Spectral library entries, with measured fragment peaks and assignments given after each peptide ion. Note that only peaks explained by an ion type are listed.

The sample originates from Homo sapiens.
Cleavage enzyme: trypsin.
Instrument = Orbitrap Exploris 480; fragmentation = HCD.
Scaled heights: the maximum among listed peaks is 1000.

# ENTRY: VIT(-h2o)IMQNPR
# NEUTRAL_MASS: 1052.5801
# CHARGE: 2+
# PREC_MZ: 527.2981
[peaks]
169.13 (129) (int. IT(-h2o)-CO)
175.12 (32) (y1)
185.17 (610) (a2)
197.13 (178) (int. IT(-h2o))
213.16 (257) (b2)
255.15 (66) (y2-NH3)
260.11 (25) (int. MQ)
272.17 (163) (y2)
296.20 (71) (b3)
310.21 (37) (int. IT(-h2o)I)
323.16 (42) (y5^2+)
369.19 (33) (y3-NH3)
374.15 (17) (int. MQN)
379.71 (26) (y6^2+)
381.29 (414) (a4)
386.21 (103) (y3)
409.28 (60) (b4)
421.22 (23) (y7^2+)
469.26 (26) (y8-NH3^2+)
477.76 (361) (y8^2+)
497.25 (45) (y4-NH3)
512.33 (25) (a5)
514.27 (268) (y4)
540.32 (29) (b5)
628.29 (76) (y5-NH3)
645.31 (1000) (y5)
741.37 (35) (y6-NH3)
758.40 (155) (y6)
841.44 (112) (y7)
954.52 (248) (y8)
Confidence: highly likely

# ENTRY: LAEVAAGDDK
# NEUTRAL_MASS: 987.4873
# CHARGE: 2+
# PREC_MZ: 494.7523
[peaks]
129.10 (454) (y1-H2O)
130.09 (126) (y1-NH3)
147.11 (383) (y1)
157.13 (1000) (a2)
185.13 (780) (b2)
262.14 (275) (y2)
314.17 (333) (b3)
377.17 (78) (y3)
434.19 (289) (y4)
505.23 (440) (y5)
576.26 (827) (y6)
658.30 (156) (y7-NH3)
675.33 (485) (y7)
786.36 (172) (y8-H2O)
804.37 (799) (y8)
875.41 (638) (y9)
Confidence: almost certain

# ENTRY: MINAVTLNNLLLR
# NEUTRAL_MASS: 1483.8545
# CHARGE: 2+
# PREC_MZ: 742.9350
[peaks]
158.09 (82) (y1-NH3)
175.12 (158) (y1)
186.09 (98) (int. NA)
187.14 (111) (int. TL-CO)
197.13 (58) (int. TL-H2O)
201.12 (55) (int. VT)
215.14 (76) (int. TL)
217.14 (484) (a2)
228.14 (73) (int. IN)
245.13 (148) (b2)
285.16 (128) (int. NAV)
288.20 (54) (y2)
299.17 (67) (int. INA)
359.18 (251) (b3)
401.29 (41) (y3)
430.21 (221) (b4)
630.32 (25) (b6)
733.92 (26) (prec-H2O^2+)
855.54 (228) (y7)
939.57 (37) (y8-NH3)
956.59 (1000) (y8)
1055.66 (421) (y9)
1126.70 (186) (y10)
1240.74 (370) (y11)
Confidence: almost certain